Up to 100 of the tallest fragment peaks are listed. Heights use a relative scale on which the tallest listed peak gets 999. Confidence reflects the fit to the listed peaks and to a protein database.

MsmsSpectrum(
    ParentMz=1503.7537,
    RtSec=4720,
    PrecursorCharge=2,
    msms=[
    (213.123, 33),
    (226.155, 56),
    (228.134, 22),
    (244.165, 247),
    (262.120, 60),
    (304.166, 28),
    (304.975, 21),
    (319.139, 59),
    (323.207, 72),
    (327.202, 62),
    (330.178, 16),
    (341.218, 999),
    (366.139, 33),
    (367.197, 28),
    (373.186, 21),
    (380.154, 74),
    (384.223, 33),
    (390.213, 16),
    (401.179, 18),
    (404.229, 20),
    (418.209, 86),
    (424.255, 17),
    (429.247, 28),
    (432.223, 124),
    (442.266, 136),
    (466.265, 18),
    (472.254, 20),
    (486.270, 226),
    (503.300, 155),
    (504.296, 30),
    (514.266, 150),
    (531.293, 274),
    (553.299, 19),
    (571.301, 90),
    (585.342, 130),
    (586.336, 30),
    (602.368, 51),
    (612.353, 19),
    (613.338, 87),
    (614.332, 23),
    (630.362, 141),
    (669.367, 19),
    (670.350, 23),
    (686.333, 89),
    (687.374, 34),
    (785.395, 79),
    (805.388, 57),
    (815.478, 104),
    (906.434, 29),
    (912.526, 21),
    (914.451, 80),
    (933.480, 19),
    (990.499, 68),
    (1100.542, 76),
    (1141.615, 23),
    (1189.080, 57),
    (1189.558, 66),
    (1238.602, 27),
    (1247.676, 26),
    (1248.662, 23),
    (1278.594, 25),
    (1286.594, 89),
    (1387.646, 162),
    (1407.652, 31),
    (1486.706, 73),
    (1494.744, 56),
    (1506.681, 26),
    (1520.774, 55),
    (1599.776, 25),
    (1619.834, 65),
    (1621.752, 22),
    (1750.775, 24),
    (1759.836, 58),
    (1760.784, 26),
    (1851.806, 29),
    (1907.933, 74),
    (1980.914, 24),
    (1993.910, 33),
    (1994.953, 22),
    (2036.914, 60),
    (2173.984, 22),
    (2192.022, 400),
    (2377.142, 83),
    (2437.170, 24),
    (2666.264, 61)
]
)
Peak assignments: 226.155 y2-18, 228.134 NL internal, 244.165 y2, 262.120 FN internal, 304.166 b3, 319.139 GFN internal, 323.207 y3-18, 327.202 NLV internal, 341.218 y3, 384.223 NLVG internal, 390.213 a4, 401.179 b4-17, 418.209 b4, 424.255 y4-18, 432.223 GFNL internal, 442.266 y4, 503.300 a5, 514.266 b5-17, 531.293 b5, 553.299 y5-18, 571.301 y5, 602.368 a6, 612.353 b6-18, 613.338 b6-17, 630.362 b6, 669.367 b7-18, 670.350 b7-17, 686.333 y6, 687.374 b7, 785.395 y7, 815.478 b8, 912.526 b9, 914.451 y8, 1100.542 y9, 1189.080 y21^2+, 1238.602 y22^2+, 1247.676 b12, 1286.594 y11, 1387.646 y12, 1486.706 y13, 1494.744 prec-18^2+, 1520.774 b14, 1599.776 y14, 1619.834 b15, 1759.836 y15, 1993.910 y17, 2173.984 y19-18, 2192.022 y19, 2377.142 y21, 2666.264 b24
Best candidate: VGFNLVGKPTSFC[+57.0215]LVTGEWEVDETPPK
Conf.: 0.99
Close rivals: none close
Chemical formula: C137H208N32O42S
Monoisotopic mass: 3005.4845 Da
Precursor mass error: +2.8 ppm
Explained intensity: 77%
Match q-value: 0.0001
Source protein: Sushi, von Willebrand factor type A, EGF and pentraxin domain-containing protein 1 (DPMN_082738, A0A9D3Y9T2)
Protein positions: 1624-1650
Measured neutral mass: 3005.493 Da
Residues whose order the peaks leave open: V1-F3, S11-F12, G17-E18, P26-K27

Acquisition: The sample was taken from Dreissena polymorpha. The protease here was trypsin. Analysis was carried out on Q Exactive HF.